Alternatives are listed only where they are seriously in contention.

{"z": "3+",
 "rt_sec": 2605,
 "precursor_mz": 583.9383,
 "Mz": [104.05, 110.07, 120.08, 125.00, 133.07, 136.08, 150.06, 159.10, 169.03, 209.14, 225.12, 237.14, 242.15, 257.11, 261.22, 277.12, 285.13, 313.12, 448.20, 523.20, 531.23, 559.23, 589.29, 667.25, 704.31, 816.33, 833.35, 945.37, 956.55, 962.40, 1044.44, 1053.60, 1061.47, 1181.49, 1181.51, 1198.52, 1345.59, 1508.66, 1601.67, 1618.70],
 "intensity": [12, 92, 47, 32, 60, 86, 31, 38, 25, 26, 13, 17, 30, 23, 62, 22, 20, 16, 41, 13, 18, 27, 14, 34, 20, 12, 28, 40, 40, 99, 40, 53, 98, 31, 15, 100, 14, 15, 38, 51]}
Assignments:
589.29  y4
704.31  y5
833.35  y6
962.40  y7
1061.47  y8
531.23  y8++
1198.52  y9
1345.59  y10
1508.66  y11
242.15  b2
816.33  y6-NH3
945.37  y7-NH3
1044.44  y8-NH3
1181.49  y9-NH3
1618.70  y12-H2O
225.12  b2-NH3
237.14  internal HV
285.13  internal FH
448.20  internal YFH
110.07  H immonium
120.08  F immonium
136.08  Y immonium
Candidate: LQYFHVEEDRNWN
Reliability: 0.99
Bond coverage: 8 of 12 | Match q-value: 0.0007 | Precursor neutral mass: 1748.793 Da

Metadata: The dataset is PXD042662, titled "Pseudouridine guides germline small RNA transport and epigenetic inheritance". Biological source: Arabidopsis thaliana. Sample details: extract: anti-GFP immunoprecipitation. The peptides come from proteins digested with trypsin. The peptides were measured on Orbitrap Exploris 480.